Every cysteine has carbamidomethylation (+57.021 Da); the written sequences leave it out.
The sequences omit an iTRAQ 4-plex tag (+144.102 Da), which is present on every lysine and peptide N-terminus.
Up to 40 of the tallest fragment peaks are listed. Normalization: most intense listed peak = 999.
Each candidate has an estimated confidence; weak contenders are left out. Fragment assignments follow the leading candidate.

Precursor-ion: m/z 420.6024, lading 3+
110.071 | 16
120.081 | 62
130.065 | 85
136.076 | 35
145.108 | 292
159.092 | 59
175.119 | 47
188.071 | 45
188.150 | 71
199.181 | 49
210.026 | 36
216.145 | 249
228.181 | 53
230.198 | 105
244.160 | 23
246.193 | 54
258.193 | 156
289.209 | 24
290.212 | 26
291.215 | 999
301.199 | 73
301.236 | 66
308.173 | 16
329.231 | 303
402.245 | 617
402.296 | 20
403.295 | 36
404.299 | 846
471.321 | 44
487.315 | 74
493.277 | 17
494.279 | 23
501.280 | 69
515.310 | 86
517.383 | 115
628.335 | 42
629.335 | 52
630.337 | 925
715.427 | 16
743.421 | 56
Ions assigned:
- y1 +K, 291.22
- y2 +L, 404.30
- y3 +I, 517.38
- b1 +A, 216.15
- b2 +I, 329.23
- b3 +W, 515.31
- b4 +D, 630.34
- b5 +L, 743.42
- a1, 188.15
- a2, 301.24
- a3, 487.32
- a5, 715.43
- Imm-W, 159.09
- whole tag, 145.11
Matches:
  AIWDLILK (secure, 99%)
Mods: only the fixed ones
Monoisotopic mass: 1258.7893 Da
Error: -3.1 ppm
Explained intensity: 70%
Cleavages seen: 7 of 7
Protein's organism: Mus musculus

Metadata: Species: Mus musculus. The sample: material: sperm; itraq mix: Cmtm4 knockout and wild type. Enzyme: trypsin. MS instrument: Q Exactive.